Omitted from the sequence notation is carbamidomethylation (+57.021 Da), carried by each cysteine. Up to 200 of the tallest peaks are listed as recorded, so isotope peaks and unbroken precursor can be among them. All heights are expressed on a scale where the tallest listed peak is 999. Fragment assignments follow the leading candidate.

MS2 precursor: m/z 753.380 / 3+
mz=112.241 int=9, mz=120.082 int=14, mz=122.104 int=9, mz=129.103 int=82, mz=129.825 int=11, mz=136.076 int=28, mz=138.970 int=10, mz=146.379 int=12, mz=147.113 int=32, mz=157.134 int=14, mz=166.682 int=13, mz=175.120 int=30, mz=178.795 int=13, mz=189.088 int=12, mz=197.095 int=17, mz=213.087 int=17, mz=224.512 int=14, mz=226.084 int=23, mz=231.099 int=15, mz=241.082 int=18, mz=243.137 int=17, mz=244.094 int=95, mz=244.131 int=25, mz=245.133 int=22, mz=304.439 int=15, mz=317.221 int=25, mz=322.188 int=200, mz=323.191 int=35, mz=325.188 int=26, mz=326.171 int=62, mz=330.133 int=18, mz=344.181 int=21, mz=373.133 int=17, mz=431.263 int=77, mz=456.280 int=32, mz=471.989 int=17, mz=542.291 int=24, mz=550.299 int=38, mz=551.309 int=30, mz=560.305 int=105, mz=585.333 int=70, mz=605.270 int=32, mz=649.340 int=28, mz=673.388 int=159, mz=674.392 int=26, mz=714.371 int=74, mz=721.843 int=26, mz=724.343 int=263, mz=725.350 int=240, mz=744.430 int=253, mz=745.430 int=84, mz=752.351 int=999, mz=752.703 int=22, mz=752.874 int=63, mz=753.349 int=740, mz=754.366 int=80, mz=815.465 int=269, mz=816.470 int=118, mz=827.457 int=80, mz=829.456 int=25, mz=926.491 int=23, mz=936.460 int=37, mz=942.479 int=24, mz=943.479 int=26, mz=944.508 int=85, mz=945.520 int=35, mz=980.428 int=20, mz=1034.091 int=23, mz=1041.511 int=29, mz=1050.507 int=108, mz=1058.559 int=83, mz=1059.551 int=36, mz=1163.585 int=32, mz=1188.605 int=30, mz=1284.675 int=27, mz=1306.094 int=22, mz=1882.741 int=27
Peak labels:
147.113 → y1 +K
317.221 → y3 +GI
431.263 → y4 +N
560.305 → y5 +E
673.388 → y6 +L
744.430 → y7 +A
815.465 → y8 +A
944.508 → y9 +E
1058.559 → y10 +N
456.280 → b4
585.333 → b5 +E
714.371 → b6 +E
827.457 → b7 +L
942.479 → b8 +D
721.843 → b12(2+)
129.103 → y1-H2O
542.291 → y5-H2O
926.491 → y9-H2O
1041.511 → y10-NH3
197.095 → b2-H2O
325.188 → b3-H2O
326.171 → b3-NH3
243.137 → internal IE
244.094 → internal DQ
244.131 → internal DK
674.392 → y6 M+1
745.430 → y7 M+1
816.470 → y8 M+1
943.479 → b8 M+1
Match: VDKIEELDQENEAALENGIK isolated at M+1 90%
PTMs: none; Elemental formula: C95H157N25O38; Theoretical neutral mass: 2256.1121 Da; Protein's organism: Homo sapiens; Order not fixed by the main ion series: V1-I4, Q9-E10, G18-I19

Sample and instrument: Sample source (organism): Homo sapiens. Cleaved with trypsin. Frag. method: HCD.